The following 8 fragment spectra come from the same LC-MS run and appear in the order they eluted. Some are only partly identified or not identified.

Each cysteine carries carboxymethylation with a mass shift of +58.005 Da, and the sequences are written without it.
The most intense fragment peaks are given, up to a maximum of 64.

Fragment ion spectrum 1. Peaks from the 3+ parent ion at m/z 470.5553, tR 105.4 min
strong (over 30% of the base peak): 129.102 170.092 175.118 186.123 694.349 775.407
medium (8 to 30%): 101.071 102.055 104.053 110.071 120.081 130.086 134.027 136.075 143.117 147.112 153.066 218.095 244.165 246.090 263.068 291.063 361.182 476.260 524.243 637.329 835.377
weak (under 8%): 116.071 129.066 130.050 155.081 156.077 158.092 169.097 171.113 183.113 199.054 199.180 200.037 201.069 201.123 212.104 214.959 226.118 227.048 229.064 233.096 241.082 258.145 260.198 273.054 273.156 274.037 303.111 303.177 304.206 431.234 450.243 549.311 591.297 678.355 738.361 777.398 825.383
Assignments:
m/z 175.118: y1 +R
m/z 450.243: y3 +QF
m/z 549.311: y4 +V
m/z 678.355: y5 +E
m/z 775.407: y6 +P
m/z 291.063: b2 +CE
m/z 158.092: y1-NH3
m/z 273.054: b2-H2O
m/z 134.027: a1
m/z 263.068: a2
m/z 273.156: int. SGK
m/z 101.071: imm. Q
m/z 102.055: imm. E
m/z 120.081: imm. F
Peptide: CEASGKPEVQFR picked at isotope +1, probability 0.99
Calculated monoisotopic mass: 1407.6453 Da
Bond coverage: 6 of 11
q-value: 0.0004
Measured neutral mass: 1408.644 Da (M+1 peak)
Order not shown by the fragments: C1-E2, A3-K6, Q10-F11

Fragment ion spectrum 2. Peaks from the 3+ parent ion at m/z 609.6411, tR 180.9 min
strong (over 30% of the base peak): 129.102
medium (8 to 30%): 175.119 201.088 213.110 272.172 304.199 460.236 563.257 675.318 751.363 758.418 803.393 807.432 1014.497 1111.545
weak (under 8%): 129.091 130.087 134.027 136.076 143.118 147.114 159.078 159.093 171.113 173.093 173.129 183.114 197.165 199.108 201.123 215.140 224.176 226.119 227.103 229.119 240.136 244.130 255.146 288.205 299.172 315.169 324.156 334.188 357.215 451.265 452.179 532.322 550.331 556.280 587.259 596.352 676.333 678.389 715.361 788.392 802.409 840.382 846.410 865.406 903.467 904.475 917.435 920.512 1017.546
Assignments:
m/z 175.119: y1 +R
m/z 272.172: y2 +P
m/z 675.318: y5 +CLE
m/z 788.392: y6 +I
m/z 917.435: y7 +E
m/z 1014.497: y8 +P
m/z 1111.545: y9 +P
m/z 556.280: y9 2+
m/z 357.215: b3 +KLD
m/z 587.259: b5 +DD
m/z 715.361: b6 +K
m/z 255.146: y2-NH3
m/z 224.176: b2-H2O
m/z 324.156: int. PPE
Peptide: KLDDDKPPEICLEPR picked at isotope +1, probability 0.98
Calculated monoisotopic mass: 1824.8928 Da
Bond coverage: 9 of 14
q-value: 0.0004
Measured neutral mass: 1825.901 Da (M+1 peak)
Order not shown by the fragments: K1-D3, C11-E13

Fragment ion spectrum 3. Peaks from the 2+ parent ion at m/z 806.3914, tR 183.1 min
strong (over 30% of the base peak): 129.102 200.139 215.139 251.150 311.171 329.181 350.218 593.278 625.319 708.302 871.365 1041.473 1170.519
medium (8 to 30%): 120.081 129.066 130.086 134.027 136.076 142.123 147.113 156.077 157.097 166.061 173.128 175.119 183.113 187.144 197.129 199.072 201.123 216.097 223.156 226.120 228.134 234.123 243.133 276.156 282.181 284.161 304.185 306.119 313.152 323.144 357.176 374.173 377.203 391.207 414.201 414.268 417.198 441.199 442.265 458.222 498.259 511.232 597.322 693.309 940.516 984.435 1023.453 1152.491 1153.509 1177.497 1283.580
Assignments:
m/z 147.113: y1 +K
m/z 276.156: y2 +E
m/z 377.203: y3 +T
m/z 593.278: y5 +SE
m/z 708.302: y6 +N[Deamidated]
m/z 871.365: y7 +Y
m/z 1041.473: y9 +GI
m/z 1170.519: y10 +E
m/z 215.139: b2 +LT
m/z 329.181: b3 +N
m/z 442.265: b4 +L
m/z 129.102: y1-H2O
m/z 130.086: y1-NH3
m/z 1023.453: y9-H2O
m/z 1152.491: y10-H2O
m/z 197.129: b2-H2O
m/z 311.171: b3-H2O
m/z 187.144: a2
m/z 414.268: a4
m/z 200.139: int. NL-CO
m/z 216.097: int. TN
m/z 228.134: int. NL
m/z 243.133: int. LE
m/z 357.176: int. NLE
m/z 414.201: int. NLEG
m/z 458.222: int. TNLE
m/z 136.076: imm. Y
Peptide: LTNLEGIYN[Deamidated]SETEK, probability 0.99
Calculated monoisotopic mass: 1610.7675 Da
Bond coverage: 10 of 13
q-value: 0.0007
Measured neutral mass: 1610.768 Da
Order not shown by the fragments: L1-T2, G6-I7, S10-E11

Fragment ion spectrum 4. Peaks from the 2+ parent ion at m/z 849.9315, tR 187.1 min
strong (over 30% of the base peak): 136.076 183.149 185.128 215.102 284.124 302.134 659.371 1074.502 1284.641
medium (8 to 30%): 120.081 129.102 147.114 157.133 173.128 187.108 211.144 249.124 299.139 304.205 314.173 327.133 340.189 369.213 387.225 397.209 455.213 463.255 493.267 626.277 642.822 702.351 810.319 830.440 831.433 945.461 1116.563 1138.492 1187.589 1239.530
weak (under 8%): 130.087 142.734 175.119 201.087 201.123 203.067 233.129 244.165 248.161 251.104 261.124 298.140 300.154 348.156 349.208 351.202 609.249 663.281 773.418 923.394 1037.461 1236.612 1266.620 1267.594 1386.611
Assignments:
m/z 147.114: y1 +K
m/z 248.161: y2 +T
m/z 349.208: y3 +T
m/z 463.255: y4 +N
m/z 659.371: y6 +PV
m/z 773.418: y7 +N
m/z 830.440: y8 +G
m/z 945.461: y9 +N[Deamidated]
m/z 1074.502: y10 +E
m/z 1187.589: y11 +L
m/z 1284.641: y12 +P
m/z 642.822: y12 2+
m/z 215.102: b2 +VD
m/z 302.134: b3 +S
m/z 1236.612: b12
m/z 129.102: y1-H2O
m/z 130.087: y1-NH3
m/z 1266.620: y12-H2O
m/z 284.124: b3-H2O
m/z 397.209: b4-H2O
m/z 187.108: a2
m/z 173.128: int. SL-CO
m/z 183.149: int. LP-CO
m/z 201.123: int. SL
m/z 203.067: int. DS
m/z 211.144: int. LP
m/z 340.189: int. PLE
m/z 455.213: int. PLEN[Deamidated]
m/z 626.277: int. PLEN[Deamidated]GN
Peptide: VDSLPLEN[Deamidated]GNPVNTTK, probability 0.98
Calculated monoisotopic mass: 1697.8472 Da
Bond coverage: 13 of 15
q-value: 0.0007
Measured neutral mass: 1697.848 Da
Order not shown by the fragments: V1-D2, P11-V12

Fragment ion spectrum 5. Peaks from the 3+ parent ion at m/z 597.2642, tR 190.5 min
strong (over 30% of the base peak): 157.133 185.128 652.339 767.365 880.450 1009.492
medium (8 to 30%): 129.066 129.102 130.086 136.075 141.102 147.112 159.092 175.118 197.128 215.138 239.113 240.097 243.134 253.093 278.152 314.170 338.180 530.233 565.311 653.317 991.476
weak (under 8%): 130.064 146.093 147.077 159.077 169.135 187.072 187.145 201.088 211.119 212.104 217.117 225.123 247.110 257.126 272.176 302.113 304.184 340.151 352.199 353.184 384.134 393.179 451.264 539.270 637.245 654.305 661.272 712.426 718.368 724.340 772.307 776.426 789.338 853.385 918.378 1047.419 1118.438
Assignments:
m/z 147.112: y1 +K
m/z 278.152: y2 +M
m/z 393.179: y3 +D
m/z 530.233: y4 +H
m/z 661.272: y5 +M
m/z 789.338: y6 +Q
m/z 918.378: y7 +E
m/z 1047.419: y8 +E
m/z 257.126: b2 +QQ
m/z 129.102: y1-H2O
m/z 130.086: y1-NH3
m/z 772.307: y6-NH3
m/z 239.113: b2-H2O
m/z 240.097: b2-NH3
m/z 352.199: b3-H2O
m/z 353.184: b3-NH3
m/z 724.340: b6-H2O
m/z 853.385: b7-H2O
m/z 384.134: int. MHD
m/z 159.092: imm. W
Peptide: QQLWDAEEQMHDMK picked at isotope +1, probability 0.99
Calculated monoisotopic mass: 1787.7607 Da
Bond coverage: 9 of 13
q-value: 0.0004
Measured neutral mass: 1788.771 Da (M+1 peak)
Order not shown by the fragments: L3-A6

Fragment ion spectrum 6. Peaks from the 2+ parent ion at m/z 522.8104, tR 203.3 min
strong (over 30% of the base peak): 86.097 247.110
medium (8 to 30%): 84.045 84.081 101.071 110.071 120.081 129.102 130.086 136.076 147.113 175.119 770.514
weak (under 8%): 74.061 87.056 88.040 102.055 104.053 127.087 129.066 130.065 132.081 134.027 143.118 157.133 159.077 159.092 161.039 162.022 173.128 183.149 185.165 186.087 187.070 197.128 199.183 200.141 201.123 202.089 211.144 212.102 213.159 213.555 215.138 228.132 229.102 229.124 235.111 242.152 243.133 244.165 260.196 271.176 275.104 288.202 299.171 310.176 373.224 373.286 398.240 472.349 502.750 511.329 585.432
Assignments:
m/z 147.113: y1 +K
m/z 260.196: y2 +L
m/z 472.349: y4 +VL
m/z 585.432: y5 +I
m/z 770.514: y7 +GQ
m/z 275.104: b2 +CI
m/z 129.102: y1-H2O
m/z 130.086: y1-NH3
m/z 134.027: a1
m/z 247.110: a2
m/z 185.165: int. IV-CO
m/z 186.087: int. GQ
m/z 213.159: int. IV
m/z 242.152: int. QI
m/z 299.171: int. IGQ
m/z 398.240: int. GQIV
m/z 84.045: imm. Q-NH3
m/z 84.081: imm. K-NH3
m/z 86.097: imm. L/I
m/z 101.071: imm. Q
Peptide: CIGQIVLLK, probability 0.90
Calculated monoisotopic mass: 1043.6049 Da
Bond coverage: 5 of 8
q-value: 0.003
Measured neutral mass: 1043.606 Da
Order not shown by the fragments: C1-I2, G3-Q4, V6-L7

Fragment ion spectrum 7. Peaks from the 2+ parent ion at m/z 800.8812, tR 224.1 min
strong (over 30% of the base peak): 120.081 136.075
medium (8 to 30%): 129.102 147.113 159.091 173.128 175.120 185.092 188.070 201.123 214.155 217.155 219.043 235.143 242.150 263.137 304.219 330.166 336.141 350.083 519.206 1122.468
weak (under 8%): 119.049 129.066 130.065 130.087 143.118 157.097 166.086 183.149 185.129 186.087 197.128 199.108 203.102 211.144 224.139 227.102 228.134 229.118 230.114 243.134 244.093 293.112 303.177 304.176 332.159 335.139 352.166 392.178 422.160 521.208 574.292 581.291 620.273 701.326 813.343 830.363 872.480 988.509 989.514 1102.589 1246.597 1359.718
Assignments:
m/z 217.155: y2 +VV
m/z 201.123: b2 +SL
m/z 330.166: b3 +E
m/z 701.326: b6 +WNA
m/z 830.363: b7 +E
m/z 1122.468: b9 +YE
m/z 813.343: b7-NH3
m/z 173.128: a2
m/z 392.178: int. YEV
m/z 136.075: imm. Y
m/z 159.091: imm. W
Peptide: SLEWNAEYEVYVV, probability 0.80
Measured neutral mass: 1599.748 Da

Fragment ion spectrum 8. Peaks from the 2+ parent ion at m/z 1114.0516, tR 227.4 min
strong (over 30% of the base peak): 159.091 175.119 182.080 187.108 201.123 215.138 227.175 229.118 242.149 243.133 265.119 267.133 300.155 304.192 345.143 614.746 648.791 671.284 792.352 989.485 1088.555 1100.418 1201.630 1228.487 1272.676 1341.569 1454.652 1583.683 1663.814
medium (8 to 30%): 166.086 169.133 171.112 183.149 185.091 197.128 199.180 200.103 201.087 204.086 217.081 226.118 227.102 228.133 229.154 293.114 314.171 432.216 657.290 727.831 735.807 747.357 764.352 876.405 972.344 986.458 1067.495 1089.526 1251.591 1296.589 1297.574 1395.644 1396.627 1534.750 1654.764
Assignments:
m/z 175.119: y1 +R
m/z 432.216: y3 +QE
m/z 747.357: y6 +SID
m/z 876.405: y7 +E
m/z 989.485: y8 +L
m/z 1088.555: y9 +V
m/z 1201.630: y10 +L
m/z 1272.676: y11 +A
m/z 1534.750: y13 +DF
m/z 1663.814: y14 +E
Peptide: QSFTVEDFALVLESIDQER picked at isotope +1, probability 0.85; alternatively Q[Deamidated]SFTVEDFALVLESIDQER, probability 0.15
Either deamidation, or the instrument picked a heavier isotope.
Calculated monoisotopic mass: 2225.0852 Da
Bond coverage: 10 of 18
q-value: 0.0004
Measured neutral mass: 2226.089 Da (M+1 peak)
Order not shown by the fragments: Q1-V5, D7-F8, S14-D16, Q17-E18

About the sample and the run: Organisms in this study: Callithrix jacchus and Mus musculus. Recorded for this sample: health: normal; time: adult; extract: postsynaptic density fraction. Protease: trypsin. Fragmentation was carried out by HCD, with Q Exactive HF-X as the instrument.